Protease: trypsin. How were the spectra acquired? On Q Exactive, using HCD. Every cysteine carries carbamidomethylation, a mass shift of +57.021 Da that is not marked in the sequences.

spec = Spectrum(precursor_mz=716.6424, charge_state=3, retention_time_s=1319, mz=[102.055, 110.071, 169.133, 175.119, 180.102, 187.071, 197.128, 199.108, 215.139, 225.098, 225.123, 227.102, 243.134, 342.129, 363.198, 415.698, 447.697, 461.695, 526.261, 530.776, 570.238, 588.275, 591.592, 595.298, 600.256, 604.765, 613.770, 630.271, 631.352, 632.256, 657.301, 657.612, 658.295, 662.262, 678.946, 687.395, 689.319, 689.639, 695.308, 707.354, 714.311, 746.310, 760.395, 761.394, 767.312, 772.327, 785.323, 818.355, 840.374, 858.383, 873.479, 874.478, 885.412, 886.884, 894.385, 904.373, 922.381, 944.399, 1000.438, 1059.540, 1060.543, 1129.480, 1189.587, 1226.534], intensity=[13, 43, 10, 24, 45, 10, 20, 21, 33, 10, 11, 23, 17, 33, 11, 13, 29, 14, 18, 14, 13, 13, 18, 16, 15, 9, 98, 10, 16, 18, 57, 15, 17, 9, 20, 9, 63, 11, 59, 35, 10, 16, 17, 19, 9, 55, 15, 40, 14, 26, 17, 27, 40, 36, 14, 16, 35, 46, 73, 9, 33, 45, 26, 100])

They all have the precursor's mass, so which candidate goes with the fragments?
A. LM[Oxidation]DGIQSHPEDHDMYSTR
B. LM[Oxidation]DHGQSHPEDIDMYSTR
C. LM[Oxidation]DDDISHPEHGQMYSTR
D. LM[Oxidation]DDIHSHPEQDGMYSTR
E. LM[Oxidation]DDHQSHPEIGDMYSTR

B fits best. How many b and y ions does each candidate match? 9 for A, 19 for B, 7 for C, 8 for D and 8 for E.

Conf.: 0.99
Ion assignments: 102.055 imm. E; 110.071 imm. H; 175.119 y(1); 197.128 b(2)-CH4SO; 199.108 internal PE-CO; 225.098 internal SH; 227.102 internal PE; 342.129 internal PED; 363.198 y(3); 461.695 b(8)++; 526.261 y(4); 570.238 b(5); 591.592 y(15)+++; 604.765 y(10)-H2O++; 613.770 y(10)++; 632.256 b(11)++; 657.301 y(5); 678.946 y(17)+++; 695.308 precursor-CH4SO+++; 746.310 b(13)++; 767.312 b(7)-H2O; 772.327 y(6); 785.323 b(7); 818.355 y(14)++; 858.383 b(8)-CH4SO; 885.412 y(7); 886.884 y(15)++; 894.385 a(8); 904.373 b(8)-H2O; 922.381 b(8); 944.399 y(16)++; 1000.438 y(8); 1129.480 y(9); 1226.534 y(10)